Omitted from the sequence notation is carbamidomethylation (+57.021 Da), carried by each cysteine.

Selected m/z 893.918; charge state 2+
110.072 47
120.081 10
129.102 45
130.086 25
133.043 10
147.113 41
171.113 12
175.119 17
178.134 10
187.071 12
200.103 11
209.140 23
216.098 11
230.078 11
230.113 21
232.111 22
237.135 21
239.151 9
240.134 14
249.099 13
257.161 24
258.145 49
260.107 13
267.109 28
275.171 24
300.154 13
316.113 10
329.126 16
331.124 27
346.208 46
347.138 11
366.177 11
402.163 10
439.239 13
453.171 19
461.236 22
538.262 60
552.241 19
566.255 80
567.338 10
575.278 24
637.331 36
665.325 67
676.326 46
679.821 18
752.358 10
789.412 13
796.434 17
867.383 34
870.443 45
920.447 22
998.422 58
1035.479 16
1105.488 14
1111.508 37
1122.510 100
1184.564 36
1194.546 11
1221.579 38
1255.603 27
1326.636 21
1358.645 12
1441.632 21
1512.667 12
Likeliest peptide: IGEEHVSDMITNDAQK, 99%
Molecular formula: C73H119N21O29S | Intensity explained: 79% | Bond coverage: 14 of 15 | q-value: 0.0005 | Species: Spodoptera frugiperda | Neutral mass: 1785.821 Da | Order taken from the database: I1-G2
Peak annotations:
y1 147.113
y2 275.171
y3 346.208
y4 461.236
y5 575.278
y6 676.326
y7 789.412
y8 920.447
y9 1035.479
y10 1122.510
y11 1221.579
y12 1358.645
y12 2+ 679.821
b2 171.113
b3 300.154
b5 566.255
b6 665.325
b7 752.358
b8 867.383
b9 998.422
b10 1111.508
b13 1441.632
b14 1512.667
y1-H2O 129.102
y1-NH3 130.086
y2-H2O 257.161
y2-NH3 258.145
y10-NH3 1105.488
b11-H2O 1194.546
a5 538.262
a6 637.331
internal GE 187.071
internal AQ 200.103
internal HV-CO 209.140
internal TN 216.098
internal ND 230.078
internal HV 237.135
internal EH-H2O 249.099
internal EH 267.109
internal GEE 316.113
internal TND 331.124
internal EHV 366.177
internal TNDA 402.163
internal GEEH 453.171
imm. H 110.072

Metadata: Organisms in this study: Spodoptera frugiperda and Trichoplusia ni. Sample details: strain: Sf21; material: cells; extract: tryptic peptides, high pH reversed-phase prefractionated; method: MaxQuant Andromeda peak list, HCD FTMS. Digestion was done with trypsin. Note that fragments of known charge are reported as if singly charged.